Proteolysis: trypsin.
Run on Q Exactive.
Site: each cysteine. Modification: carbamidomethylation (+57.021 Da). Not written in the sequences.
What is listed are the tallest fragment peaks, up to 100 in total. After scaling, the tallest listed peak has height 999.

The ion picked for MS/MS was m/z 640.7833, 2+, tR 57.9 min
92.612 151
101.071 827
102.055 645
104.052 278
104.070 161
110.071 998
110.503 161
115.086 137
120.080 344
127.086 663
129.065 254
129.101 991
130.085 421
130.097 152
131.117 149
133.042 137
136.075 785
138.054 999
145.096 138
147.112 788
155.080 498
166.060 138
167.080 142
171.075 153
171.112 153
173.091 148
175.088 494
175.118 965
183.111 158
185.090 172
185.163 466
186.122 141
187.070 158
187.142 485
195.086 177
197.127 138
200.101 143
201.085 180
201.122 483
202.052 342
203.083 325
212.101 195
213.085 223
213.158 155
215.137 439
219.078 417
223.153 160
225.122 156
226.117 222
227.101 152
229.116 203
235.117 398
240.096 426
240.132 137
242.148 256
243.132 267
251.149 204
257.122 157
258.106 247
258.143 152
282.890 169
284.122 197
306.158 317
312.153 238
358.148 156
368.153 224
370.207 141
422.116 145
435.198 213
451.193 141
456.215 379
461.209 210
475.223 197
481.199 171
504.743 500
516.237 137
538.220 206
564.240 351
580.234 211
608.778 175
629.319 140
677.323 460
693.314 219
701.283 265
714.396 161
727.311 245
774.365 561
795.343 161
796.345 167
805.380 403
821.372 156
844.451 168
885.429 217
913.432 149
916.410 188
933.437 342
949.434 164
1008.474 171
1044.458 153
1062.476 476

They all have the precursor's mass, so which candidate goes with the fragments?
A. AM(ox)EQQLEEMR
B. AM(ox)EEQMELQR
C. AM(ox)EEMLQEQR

Result: A, AM(ox)EQQLEEMR. Matching b and y ions: 9 for A, 4 for B and 4 for C.

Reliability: confident
Fragment matches:
175.118 y1
101.071 imm(Q)
102.055 imm(E)
155.080 b2-CH4SO
1062.476 y8
677.323 y5
219.078 b2
805.380 y6
564.240 y4
933.437 y7
306.158 y2
104.052 imm(M)
435.198 y3
284.122 b3-CH4SO
916.410 y7-NH3
608.778 p-CH4SO^2+